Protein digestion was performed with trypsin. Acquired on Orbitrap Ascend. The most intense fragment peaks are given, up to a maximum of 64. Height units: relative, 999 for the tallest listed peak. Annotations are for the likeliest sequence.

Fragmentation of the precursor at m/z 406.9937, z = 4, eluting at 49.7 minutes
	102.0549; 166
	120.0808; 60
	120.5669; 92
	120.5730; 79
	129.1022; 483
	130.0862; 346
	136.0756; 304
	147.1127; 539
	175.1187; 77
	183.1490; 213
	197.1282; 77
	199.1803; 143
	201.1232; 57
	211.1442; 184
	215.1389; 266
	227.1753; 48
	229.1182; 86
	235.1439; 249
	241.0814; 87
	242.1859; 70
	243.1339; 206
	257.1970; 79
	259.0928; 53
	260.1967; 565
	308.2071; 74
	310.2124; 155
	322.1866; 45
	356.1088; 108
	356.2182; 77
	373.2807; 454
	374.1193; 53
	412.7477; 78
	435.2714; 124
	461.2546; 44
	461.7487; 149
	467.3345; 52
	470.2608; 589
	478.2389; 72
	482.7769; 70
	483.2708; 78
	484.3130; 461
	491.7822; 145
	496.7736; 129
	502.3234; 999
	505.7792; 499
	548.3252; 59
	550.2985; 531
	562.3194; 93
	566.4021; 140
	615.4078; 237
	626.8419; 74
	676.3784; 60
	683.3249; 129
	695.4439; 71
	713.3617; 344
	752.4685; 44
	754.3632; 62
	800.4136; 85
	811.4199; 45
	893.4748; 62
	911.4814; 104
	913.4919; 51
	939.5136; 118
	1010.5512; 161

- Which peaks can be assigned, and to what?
  502.3234	y4
470.2608	b8^2
260.1967	y2
147.1127	y1
505.7792	b9^2
129.1022	b2^2
484.3130	y4-H2O
373.2807	y3
130.0862	y1-NH3
215.1389	int LE-CO
615.4078	y5
183.1490	int PL-CO
243.1339	int LE
211.1442	int PL
102.0549	imm(E)
1010.5512	b9
310.2124	int PLV
461.7487	b8-NH3^2
199.1803	int IL-CO
566.4021	b5
496.7736	b9-H2O^2
683.3249	int PLVEED
939.5136	b8
356.1088	int EED-H2O
562.3194	b10^2
241.0814	int EE-H2O
229.1182	int VE
257.1970	b2
412.7477	b7^2
356.2182	int LEI
626.8419	b11^2
308.2071	y5^2
695.4439	b6
242.1859	y2-H2O
201.1232	int VE-CO
374.1193	int EED
259.0928	int EE
467.3345	b4
913.4919	y8-NH3
227.1753	int IL
461.2546	b8-H2O^2

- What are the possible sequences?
  KKPLVEEDALEILK (99%)

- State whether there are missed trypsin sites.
  1: after K1.

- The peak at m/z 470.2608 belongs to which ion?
  What appears at m/z 470.2608 is b8^2, namely the first 8 residues (KKPLVEED), charge 2+.

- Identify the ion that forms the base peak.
  m/z: 502.3234 | Ion: y4 | Description: the last 4 residues (EILK), charge 1+

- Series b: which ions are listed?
  b2, b4, b5, b6, b7, b8, b9, b10 and b11.